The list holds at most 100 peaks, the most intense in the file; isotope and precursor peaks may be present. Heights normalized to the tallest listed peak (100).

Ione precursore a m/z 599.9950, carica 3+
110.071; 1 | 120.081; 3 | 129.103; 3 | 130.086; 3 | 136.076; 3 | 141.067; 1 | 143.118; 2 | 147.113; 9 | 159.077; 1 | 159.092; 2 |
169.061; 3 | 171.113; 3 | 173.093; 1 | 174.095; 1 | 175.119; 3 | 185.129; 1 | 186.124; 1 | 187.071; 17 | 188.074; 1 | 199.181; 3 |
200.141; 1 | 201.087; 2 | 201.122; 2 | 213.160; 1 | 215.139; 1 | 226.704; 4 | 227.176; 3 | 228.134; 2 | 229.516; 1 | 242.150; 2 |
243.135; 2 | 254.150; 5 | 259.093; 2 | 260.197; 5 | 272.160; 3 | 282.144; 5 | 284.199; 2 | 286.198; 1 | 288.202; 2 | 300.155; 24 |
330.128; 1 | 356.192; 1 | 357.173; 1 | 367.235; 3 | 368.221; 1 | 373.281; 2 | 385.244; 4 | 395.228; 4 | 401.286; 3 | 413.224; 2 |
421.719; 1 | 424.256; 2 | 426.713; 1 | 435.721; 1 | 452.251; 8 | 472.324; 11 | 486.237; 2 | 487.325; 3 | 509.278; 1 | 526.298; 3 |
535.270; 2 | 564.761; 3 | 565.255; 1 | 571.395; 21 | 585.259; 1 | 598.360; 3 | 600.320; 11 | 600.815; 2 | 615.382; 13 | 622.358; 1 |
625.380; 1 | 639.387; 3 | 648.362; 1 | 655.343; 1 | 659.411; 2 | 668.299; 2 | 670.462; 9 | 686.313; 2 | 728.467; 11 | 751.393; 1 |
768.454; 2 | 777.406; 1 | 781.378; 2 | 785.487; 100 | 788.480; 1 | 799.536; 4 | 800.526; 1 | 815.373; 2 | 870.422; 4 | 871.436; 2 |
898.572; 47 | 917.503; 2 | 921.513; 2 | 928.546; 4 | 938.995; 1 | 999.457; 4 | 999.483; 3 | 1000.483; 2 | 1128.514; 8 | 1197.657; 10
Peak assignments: y1 +R 175.119; y2 +L 288.202; y3 +L 401.286; y4 +A 472.324; y5 +V 571.395; y5++ 286.198; y6 +V 670.462; y8 +EE 928.546; b2 +TA 173.093; b6 585.259; b7 +T 686.313; b9 +LA 870.422; b9++ 435.721; b10 +E 999.483; b11 +E 1128.514; b11++ 564.761; y11-H2O++ 598.360; b7-H2O 668.299; b8-H2O 781.378; b9-H2O++ 426.713; immonium H 110.071; b10 13C 1000.483
Best candidate: TATHSSTLAEEVVALLR [confident]
Calculated monoisotopic mass: 1796.9632 Da | Error: -0.0 ppm | Protein's organism: Homo sapiens | Measured neutral mass: 1796.963 Da | Peptide ends: one end was not made by the enzyme | Residues the ladder does not order: T1-A2, T3-S6, L8-A9

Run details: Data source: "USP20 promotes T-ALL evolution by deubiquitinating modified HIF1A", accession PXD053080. Source organism: Homo sapiens. Conditions of this sample: material: cell lysate immunoprecipitate; genotype: USP20-Flag overexpression; treatment: anti-Flag (USP20-Flag) pull-down. Enzymatic digestion was performed using trypsin. Which instrument? Orbitrap Exploris 480. Processing: isotope clusters collapsed and converted to charge 1; other peaks left as measured.